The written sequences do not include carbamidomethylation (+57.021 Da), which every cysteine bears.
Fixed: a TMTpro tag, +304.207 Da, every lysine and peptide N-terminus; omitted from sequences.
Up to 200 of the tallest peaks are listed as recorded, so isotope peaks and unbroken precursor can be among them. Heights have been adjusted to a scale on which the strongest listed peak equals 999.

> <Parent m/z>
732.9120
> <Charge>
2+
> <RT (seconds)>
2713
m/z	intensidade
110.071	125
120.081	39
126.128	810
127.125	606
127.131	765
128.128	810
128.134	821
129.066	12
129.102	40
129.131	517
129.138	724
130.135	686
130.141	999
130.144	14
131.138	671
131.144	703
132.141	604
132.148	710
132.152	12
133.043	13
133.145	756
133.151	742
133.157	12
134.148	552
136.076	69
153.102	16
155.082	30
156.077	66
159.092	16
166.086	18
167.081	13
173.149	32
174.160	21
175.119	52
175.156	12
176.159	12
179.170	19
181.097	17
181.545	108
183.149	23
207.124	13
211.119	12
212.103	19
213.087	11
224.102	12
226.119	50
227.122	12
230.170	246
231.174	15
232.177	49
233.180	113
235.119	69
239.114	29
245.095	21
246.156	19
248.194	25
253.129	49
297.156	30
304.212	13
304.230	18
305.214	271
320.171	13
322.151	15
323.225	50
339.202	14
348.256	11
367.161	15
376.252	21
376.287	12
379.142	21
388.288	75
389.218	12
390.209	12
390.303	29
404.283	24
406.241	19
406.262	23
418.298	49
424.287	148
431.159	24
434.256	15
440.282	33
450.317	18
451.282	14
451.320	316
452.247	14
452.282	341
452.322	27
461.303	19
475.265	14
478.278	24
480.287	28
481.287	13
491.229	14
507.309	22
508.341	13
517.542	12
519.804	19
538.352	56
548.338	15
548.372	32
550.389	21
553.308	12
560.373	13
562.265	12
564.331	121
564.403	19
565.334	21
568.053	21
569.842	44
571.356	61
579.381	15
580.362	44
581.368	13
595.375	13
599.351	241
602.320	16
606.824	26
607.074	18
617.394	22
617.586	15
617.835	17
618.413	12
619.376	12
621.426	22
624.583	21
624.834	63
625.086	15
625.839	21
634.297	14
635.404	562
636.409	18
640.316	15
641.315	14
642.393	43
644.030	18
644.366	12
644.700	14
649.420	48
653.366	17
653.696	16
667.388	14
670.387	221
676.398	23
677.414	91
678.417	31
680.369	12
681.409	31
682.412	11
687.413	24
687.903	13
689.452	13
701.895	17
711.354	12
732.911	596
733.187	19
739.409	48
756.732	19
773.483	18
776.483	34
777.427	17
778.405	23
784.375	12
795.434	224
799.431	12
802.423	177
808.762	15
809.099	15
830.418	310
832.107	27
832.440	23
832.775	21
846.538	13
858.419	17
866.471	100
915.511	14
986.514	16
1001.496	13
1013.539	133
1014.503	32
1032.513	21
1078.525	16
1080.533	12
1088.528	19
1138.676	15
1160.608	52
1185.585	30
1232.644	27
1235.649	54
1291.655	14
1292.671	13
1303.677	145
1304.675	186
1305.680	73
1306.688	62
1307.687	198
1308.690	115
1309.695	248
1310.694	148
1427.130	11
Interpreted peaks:
451.320: y1 +K
538.352: y2 +S
635.404: y3 +P
795.434: y4 +C
866.471: y5 +A
1013.539: y6 +F
452.282: b1 +F
599.351: b2 +F
670.387: b3 +A
830.418: b4 +C
1014.503: b6 +PS
617.394: y3-H2O
777.427: y4-H2O
778.405: y4-NH3
389.218: y4-H2O++
424.287: a1
571.356: a2
642.393: a3
802.423: a4
986.514: a6
732.911: p++
379.142: internal-FAC
120.081: F immonium
133.043: C(cam) immonium
305.214: intact tag
126.128: reporter
127.125: reporter
127.131: reporter
128.128: reporter
128.134: reporter
129.131: reporter
129.138: reporter
130.135: reporter
130.141: reporter
130.144: reporter
131.138: reporter
131.144: reporter
132.141: reporter
132.148: reporter
132.152: reporter
133.145: reporter
133.151: reporter
133.157: reporter
134.148: reporter
452.322: y1 iso1
636.409: y3 iso1
Best hit: FFACPSK (high, 99%)
Modified residues: only the fixed ones
Monoisotopic mass: 1463.8092 Da
Precursor error: +0.2 ppm
Intensity explained: 75%
Cleavages seen: 6 of 6
Order not fixed by the main ion series: none

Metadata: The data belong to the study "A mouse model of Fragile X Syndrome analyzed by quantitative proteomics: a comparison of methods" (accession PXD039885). Taxon: Mus musculus. Recorded for this sample: material: cerebellum; tmt mix: wild type and Fmr1 knockout. The digesting enzyme was trypsin. The peptide ions were fragmented by HCD; the mass spectrometer was Orbitrap Eclipse.